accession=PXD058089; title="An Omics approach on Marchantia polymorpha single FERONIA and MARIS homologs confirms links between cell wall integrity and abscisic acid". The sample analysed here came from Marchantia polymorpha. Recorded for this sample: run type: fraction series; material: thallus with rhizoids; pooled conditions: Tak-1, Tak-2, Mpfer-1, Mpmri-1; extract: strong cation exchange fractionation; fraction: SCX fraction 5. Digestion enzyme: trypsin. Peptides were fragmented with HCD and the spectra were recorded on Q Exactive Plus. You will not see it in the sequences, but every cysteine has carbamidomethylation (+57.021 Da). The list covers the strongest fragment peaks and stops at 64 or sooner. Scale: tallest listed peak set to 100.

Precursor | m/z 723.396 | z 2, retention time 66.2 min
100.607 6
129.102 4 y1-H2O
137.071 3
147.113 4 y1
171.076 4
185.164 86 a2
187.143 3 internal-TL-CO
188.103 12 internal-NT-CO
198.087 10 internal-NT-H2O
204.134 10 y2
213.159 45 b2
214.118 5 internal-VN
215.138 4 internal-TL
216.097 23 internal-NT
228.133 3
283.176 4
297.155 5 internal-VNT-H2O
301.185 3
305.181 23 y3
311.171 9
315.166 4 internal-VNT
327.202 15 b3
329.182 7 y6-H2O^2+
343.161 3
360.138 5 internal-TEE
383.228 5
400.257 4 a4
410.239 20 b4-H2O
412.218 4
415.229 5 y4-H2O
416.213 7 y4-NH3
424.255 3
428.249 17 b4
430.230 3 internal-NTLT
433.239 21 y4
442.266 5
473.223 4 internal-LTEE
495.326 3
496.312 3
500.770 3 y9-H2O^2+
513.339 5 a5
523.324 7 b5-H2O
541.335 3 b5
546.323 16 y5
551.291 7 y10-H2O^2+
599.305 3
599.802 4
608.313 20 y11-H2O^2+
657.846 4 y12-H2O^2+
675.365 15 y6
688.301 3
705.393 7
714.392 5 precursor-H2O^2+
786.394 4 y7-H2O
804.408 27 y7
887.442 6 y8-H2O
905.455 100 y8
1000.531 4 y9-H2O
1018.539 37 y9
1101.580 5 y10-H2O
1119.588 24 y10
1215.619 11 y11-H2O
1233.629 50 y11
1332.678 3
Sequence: LVNTLTEEIQTGK
Match confidence: confident
Chemical formula: C62H108N16O23 | Intensity explained: 90% | Bonds covered: 11 of 12 | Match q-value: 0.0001 | Organism: Marchantia polymorpha | Measured neutral mass: 1444.777 Da | Residues the ladder does not order: L1-V2